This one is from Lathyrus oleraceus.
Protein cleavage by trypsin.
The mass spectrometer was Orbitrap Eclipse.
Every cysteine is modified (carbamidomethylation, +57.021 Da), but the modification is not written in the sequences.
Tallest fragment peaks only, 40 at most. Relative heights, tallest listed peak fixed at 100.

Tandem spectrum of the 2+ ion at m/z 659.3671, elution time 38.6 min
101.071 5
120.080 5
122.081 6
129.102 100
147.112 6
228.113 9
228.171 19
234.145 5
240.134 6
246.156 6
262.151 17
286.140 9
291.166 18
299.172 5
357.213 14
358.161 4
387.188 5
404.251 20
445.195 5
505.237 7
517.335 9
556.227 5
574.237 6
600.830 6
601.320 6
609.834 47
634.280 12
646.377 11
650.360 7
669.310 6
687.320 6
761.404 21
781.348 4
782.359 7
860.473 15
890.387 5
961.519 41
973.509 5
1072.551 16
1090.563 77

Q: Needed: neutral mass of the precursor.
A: The expression (m/z − 1.00728) × 2 evaluates to 1316.720 Da.

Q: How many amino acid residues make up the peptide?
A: 12 residues in total.

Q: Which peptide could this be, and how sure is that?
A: VKETVN[Deamidated]EIIGSK [0.99]

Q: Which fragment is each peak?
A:
- y1-H2O, 129.102
- y10, 1090.563
- y11^2+, 609.834
- y9, 961.519
- y7, 761.404
- y4, 404.251
- b2, 228.171
- y3, 291.166
- y10-H2O, 1072.551
- y8, 860.473
- b3, 357.213
- y6, 646.377
- y5, 517.335
- p-H2O^2+, 650.360
- y11-H2O^2+, 600.830
- y1, 147.112
- y11-NH3^2+, 601.320
- y2, 234.145
- internal ETVN[Deamidated], 445.195
- internal N[Deamidated]EI, 358.161

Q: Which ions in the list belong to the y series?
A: y1, y2, y3, y4, y5, y6, y7, y8, y9, y10 and y11.

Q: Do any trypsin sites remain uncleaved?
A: Missed cleavage count: 1; located after K2.